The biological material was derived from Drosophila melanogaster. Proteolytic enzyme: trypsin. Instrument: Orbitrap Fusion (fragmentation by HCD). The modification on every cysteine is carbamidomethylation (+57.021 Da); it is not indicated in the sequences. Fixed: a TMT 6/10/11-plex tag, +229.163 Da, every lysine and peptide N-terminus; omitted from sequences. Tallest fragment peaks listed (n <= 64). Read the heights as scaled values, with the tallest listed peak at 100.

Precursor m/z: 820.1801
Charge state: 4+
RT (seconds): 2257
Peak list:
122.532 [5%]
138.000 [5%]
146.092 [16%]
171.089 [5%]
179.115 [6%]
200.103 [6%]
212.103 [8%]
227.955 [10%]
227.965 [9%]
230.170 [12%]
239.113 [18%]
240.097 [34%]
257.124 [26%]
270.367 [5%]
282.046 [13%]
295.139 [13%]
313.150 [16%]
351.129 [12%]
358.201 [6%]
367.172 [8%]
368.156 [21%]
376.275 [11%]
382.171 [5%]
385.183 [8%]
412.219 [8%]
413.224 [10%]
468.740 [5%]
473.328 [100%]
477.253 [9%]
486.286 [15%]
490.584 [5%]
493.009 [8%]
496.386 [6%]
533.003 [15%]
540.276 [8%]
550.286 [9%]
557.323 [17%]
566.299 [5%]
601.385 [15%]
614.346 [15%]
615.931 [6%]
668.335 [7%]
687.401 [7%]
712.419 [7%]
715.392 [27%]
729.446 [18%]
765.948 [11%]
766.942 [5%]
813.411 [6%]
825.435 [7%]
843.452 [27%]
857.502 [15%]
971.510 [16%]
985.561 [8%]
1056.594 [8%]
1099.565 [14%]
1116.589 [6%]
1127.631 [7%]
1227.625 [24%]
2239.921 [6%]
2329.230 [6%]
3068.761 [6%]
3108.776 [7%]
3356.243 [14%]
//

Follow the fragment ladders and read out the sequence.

Taking the precursor at m/z 820.1801 with its charge of 4+, we get a neutral mass of 3276.691 Da.

y ladder from the C-terminus, baseline water + proton = 19.018:
y1 376.275: +357.257 = K(+229.16)
y2 473.328: +97.053 = P
y3 601.385: +128.057 = Q
y4 729.446: +128.061 = Q
y5 857.502: +128.056 = Q
y6 985.561: +128.059 = Q
y7 1056.594: +71.033 = A
y8 1127.631: +71.037 = A
Spacing between the final y ion and MH+: 2150.07 = residues left unassigned

From the N-terminus, the b series, with one proton (1.007) as its origin:
b2 486.286: +485.279 = tentatively Q + Q, after taking off the terminal +229.16
b3 557.323: +71.037 = A
b4 614.346: +57.023 = G
b5 715.392: +101.046 = T
b6 843.452: +128.060 = Q
b7 971.510: +128.058 = Q
b8 1099.565: +128.055 = Q
b9 1227.625: +128.060 = Q

Given the precursor mass, the b ion at 1227.625 and the y ion at 1127.631 break bonds that are 923.45 apart: residues left unassigned

Putting the steps together: <485.279>AGTQQQQ<923.45>AAQQQQPK. This is not a full sequence.

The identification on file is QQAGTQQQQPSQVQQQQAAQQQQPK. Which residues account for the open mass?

485.279: (+229.16)-QQ, 485.280 by calculation
923.45: PSQVQQQQ, 923.446 by calculation
The whole peptide comes to 3276.697 Da, against 3276.691 measured.

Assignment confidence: 99%
Ions assigned: 200.103 [internal-QA] | 230.170 [cleaved tag] | 257.124 [internal-QQ] | 295.139 [internal-QPS-H2O] | 313.150 [internal-QPS] | 376.275 [y1] | 385.183 [internal-QQQ] | 412.219 [internal-PSQV] | 473.328 [y2] | 486.286 [b2] | 540.276 [internal-PSQVQ] | 557.323 [b3] | 601.385 [y3] | 614.346 [b4] | 668.335 [internal-PSQVQQ] | 687.401 [a5] | 712.419 [y4-NH3] | 715.392 [b5] | 729.446 [y4] | 825.435 [b6-H2O] | 843.452 [b6] | 857.502 [y5] | 971.510 [b7] | 985.561 [y6] | 1056.594 [y7] | 1099.565 [b8] | 1127.631 [y8] | 1227.625 [b9]